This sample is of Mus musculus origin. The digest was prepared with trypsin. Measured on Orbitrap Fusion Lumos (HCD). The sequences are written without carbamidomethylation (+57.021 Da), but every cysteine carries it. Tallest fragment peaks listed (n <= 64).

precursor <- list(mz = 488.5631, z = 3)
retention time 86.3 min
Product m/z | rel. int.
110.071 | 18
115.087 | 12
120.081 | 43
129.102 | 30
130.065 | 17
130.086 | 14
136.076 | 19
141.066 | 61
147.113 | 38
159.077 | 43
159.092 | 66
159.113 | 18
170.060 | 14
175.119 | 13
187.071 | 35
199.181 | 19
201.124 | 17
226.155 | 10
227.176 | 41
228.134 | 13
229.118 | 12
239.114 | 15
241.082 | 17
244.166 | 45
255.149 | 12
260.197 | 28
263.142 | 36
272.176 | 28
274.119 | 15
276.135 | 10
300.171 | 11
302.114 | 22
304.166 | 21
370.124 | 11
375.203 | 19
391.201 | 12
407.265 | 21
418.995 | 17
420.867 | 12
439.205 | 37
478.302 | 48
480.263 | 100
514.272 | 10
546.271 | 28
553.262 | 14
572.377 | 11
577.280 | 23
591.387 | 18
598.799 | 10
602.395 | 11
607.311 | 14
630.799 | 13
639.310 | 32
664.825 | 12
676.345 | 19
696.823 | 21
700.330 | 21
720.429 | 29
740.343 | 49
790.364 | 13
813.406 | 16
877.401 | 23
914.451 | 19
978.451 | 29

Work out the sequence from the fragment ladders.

The precursor has m/z 488.5631 and charge 3+, which gives a neutral mass of 1462.667 Da.

The y series goes from the C-terminus, and its starting value is water plus a proton (19.018):
y1 147.113: +128.095 = K
y2 244.166: +97.053 = P
y3 391.201: +147.035 = M(+15.99)
y4 577.280: +186.079 = W
y5 740.343: +163.063 = Y
y6 877.401: +137.058 = H
y7 978.451: +101.050 = T
From the final y ion to the full peptide (MH+): 485.22 = a stretch of undetermined residues

Partial sequence: [gap 485.22]THYWM[Oxidation]PK.

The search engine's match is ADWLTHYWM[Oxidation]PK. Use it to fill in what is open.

485.22 Da is ADWL, whose residues add up to 485.227.
Peptide mass: 1462.670 Da (calculated).

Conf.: very high
Annotated peaks: 159.092 -> immonium W | 740.343 -> y5 | 244.166 -> y2 | 159.077 -> a2 | 147.113 -> y1 | 439.205 -> y6^2+ | 187.071 -> b2 | 639.310 -> y9^2+ | 129.102 -> y1-H2O | 978.451 -> y7 | 546.271 -> y8^2+ | 877.401 -> y6 | 577.280 -> y4 | 696.823 -> y10^2+ | 676.345 -> y5-CH4SO | 136.076 -> immonium Y | 914.451 -> y7-CH4SO | 110.071 -> immonium H | 813.406 -> y6-CH4SO | 130.086 -> y1-NH3 | 607.311 -> y9-CH4SO^2+ | 630.799 -> y9-NH3^2+ | 391.201 -> y3 | 664.825 -> y10-CH4SO^2+ | 226.155 -> y2-H2O | 514.272 -> y8-CH4SO^2+